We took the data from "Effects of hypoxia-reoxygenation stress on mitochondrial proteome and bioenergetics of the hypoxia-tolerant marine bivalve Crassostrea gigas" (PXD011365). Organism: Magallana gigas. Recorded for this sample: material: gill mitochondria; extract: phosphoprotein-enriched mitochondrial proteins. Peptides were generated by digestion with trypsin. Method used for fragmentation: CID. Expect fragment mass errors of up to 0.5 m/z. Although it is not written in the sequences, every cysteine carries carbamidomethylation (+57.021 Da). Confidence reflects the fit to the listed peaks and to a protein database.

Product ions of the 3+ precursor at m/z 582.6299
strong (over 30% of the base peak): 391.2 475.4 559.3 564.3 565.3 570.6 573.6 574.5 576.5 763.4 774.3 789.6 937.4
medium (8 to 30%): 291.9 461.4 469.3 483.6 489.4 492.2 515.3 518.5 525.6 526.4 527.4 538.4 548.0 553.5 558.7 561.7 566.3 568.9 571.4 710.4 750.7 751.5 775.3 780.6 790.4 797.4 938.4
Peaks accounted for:
291.9  y4++
475.4  b9++
492.2  y7++
559.3  y14+++
564.3  y4-H2O
710.4  y5
763.4  b8
789.6  y13++
797.4  y6
Top hit: APSVTHGIWSQPYFR - high
Calculated mass: 1744.8685 Da | Precursor error: -0.4 ppm